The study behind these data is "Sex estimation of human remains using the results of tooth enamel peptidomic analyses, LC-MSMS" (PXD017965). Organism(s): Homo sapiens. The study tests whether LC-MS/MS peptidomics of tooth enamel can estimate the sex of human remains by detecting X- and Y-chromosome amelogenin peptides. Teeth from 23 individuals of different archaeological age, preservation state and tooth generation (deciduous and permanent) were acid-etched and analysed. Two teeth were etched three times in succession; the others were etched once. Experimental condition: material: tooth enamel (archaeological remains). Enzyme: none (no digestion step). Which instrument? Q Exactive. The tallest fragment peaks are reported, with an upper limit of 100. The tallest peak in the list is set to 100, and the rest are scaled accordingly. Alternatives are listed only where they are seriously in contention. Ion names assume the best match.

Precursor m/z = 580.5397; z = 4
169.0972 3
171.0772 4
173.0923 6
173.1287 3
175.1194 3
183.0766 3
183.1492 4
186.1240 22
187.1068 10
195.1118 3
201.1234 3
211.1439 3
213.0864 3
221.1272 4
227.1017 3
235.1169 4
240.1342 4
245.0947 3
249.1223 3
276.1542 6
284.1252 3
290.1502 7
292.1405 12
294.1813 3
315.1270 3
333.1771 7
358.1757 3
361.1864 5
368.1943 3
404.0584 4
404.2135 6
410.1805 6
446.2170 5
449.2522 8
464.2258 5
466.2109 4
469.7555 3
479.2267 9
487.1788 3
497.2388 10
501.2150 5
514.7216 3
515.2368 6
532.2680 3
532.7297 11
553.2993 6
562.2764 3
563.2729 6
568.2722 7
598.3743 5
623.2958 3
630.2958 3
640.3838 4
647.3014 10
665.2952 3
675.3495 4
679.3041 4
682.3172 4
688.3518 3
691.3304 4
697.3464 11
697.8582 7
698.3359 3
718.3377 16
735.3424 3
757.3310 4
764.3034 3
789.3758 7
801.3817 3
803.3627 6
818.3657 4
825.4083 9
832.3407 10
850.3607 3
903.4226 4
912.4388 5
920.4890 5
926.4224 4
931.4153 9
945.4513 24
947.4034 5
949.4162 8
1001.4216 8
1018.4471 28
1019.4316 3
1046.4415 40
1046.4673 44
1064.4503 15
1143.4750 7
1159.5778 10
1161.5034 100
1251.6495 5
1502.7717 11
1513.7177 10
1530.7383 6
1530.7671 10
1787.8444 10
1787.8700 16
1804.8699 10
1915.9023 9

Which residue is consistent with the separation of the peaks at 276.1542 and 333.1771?
Peak-to-peak difference 57.0229; matches glycine (G), residue mass 57.0215.

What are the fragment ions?
276.1542 is y2 +KE, 333.1771 is y3 +G, 404.2135 is y4 +A, 532.2680 is y5 +Q, 647.3014 is y6 +D, 718.3377 is y7 +A, 789.3758 is y8 +A, 926.4224 is y9 +H, 691.3304 is y14(2+), 183.0766 is b2 +[Gln->pyro-Glu]-QA, 368.1943 is b4 +GK, 497.2388 is b5 +E, 249.1223 is b5(2+), 568.2722 is b6 +A, 825.4083 is b8 +EK, 469.7555 is b9(2+) +L, 697.3464 is b14(2+), 1530.7671 is b15 +H, 1787.8700 is b18 +AAD, 1915.9023 is b19 +Q, 515.2368 is y5-17, 682.3172 is y14-18(2+), 1804.8699 is y18-18, 479.2267 is b5-18, 679.3041 is b7-18, 920.4890 is b9-18, 688.3518 is b14-18(2+), 1513.7177 is b15-17, 1502.7717 is a15

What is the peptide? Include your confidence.
#1 [Gln->pyro-Glu]-QAGKEAEKLGQGVNHAADQAGKE [high, 99%]

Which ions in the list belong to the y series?
y2, y3, y4, y5, y6, y7, y8, y9 and y14.